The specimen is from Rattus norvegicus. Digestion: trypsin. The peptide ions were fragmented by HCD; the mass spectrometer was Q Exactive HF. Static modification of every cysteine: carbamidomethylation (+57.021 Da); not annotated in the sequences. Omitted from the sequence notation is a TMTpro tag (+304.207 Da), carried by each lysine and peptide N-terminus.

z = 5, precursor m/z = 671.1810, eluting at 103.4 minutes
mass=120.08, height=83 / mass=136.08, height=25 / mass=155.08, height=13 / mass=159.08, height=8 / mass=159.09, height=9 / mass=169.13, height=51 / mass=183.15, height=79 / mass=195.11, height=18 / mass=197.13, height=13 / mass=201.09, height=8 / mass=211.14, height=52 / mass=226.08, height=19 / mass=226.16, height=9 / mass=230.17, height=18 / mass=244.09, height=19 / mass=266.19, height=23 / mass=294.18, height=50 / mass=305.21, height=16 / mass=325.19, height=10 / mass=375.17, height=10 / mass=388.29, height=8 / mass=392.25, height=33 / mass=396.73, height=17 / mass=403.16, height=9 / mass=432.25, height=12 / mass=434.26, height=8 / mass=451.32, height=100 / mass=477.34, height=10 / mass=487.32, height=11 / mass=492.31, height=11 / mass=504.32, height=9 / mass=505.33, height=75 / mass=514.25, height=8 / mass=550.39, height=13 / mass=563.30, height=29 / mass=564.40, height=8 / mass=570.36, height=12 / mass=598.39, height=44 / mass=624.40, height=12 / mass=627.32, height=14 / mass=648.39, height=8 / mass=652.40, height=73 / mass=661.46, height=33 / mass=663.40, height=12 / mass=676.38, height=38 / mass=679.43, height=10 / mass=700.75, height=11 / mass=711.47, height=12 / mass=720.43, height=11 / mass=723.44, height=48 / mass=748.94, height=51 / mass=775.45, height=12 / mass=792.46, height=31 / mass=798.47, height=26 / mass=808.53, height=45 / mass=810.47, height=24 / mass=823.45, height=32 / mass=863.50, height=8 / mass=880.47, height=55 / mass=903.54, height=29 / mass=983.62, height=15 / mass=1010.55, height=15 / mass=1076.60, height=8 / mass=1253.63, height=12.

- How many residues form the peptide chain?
  Number of residues: 25.

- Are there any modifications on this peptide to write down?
  No, none to report.

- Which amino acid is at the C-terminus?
  Lysine (K).

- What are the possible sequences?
  SLFASAENEPPVPLVGNWRPPQPIK (confidence 99%)

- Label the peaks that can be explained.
  immonium F = 120.08, AS internal = 159.08, immonium W = 159.09, PV-CO internal = 169.13, PL-CO internal = 183.15, PP internal = 195.11, PV internal = 197.13, AE internal = 201.09, PL internal = 211.14, EN-H2O internal = 226.08, EN internal = 244.09, PPV internal = 294.18, tag ion = 305.21, b1 = 392.25, y1 = 451.32, a2 = 477.34, b2-H2O = 487.32, y6^2+ = 492.31, PPVPL internal = 504.32, b2 = 505.33, GNWR internal = 514.25, y2 = 564.40, y7^2+ = 570.36, a3 = 624.40, b3 = 652.40, y3 = 661.46, y8^2+ = 663.40, y9^2+ = 720.43, b4 = 723.44, y10^2+ = 748.94, b5-H2O = 792.46, y11^2+ = 798.47, b5 = 810.47, b6-H2O = 863.50, y13^2+ = 903.54, y6 = 983.62, b7 = 1010.55, b9 = 1253.63